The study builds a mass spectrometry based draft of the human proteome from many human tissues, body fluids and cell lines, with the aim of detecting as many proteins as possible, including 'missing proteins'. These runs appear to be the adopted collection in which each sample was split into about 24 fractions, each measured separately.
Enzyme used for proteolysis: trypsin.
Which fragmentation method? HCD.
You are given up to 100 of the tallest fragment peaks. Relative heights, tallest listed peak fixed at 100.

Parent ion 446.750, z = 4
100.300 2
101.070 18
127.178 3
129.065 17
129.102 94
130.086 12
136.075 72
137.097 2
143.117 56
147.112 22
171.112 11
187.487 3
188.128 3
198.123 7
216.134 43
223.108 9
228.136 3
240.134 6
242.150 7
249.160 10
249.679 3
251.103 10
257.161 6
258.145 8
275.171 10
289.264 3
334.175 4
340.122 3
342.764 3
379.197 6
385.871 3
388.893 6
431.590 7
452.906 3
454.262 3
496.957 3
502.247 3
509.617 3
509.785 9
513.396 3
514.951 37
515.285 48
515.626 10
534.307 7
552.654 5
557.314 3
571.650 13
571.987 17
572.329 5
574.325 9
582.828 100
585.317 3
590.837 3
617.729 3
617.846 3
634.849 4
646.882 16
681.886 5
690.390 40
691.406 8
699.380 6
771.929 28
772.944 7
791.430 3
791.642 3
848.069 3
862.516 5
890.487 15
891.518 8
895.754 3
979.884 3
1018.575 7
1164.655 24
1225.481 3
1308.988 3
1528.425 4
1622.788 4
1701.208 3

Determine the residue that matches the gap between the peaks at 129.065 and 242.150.
That is a gap of 113.085, so it matches leucine or isoleucine (L/I) (residue mass 113.084).

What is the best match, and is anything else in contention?
AGIYSKPGGYRLFVQK
Certainty: confident, 99%
Next best: none

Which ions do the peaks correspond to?
ion	m/z
a2	101.070
b2	129.065
y1-H2O	129.102
y1-NH3	130.086
immonium Y	136.075
internal GI-CO	143.117
y1	147.112
internal GI	171.112
internal SK-H2O	198.123
internal SK	216.134
internal YS-CO	223.108
internal VQ	228.136
b3	242.150
internal YS	251.103
y2-H2O	257.161
y2-NH3	258.145
y2	275.171
internal GIY	334.175
b8-NH3^2+	379.197
y10^3+	388.893
y11^3+	431.590
y13^3+	514.951
y13^3+ iso1	515.285
y9^2+	534.307
y14^3+	552.654
y15^3+	571.650
y15^3+ iso1	571.987
y10-NH3^2+	574.325
y10^2+	582.828
y11^2+	646.882
y12-NH3^2+	681.886
y12^2+	690.390
b7-H2O	699.380
y13^2+	771.929
y10	1164.655

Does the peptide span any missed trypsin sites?
The sequence shows 1: after R11.

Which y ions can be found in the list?
y1, y2, y9, y10, y11, y12, y13, y14 and y15.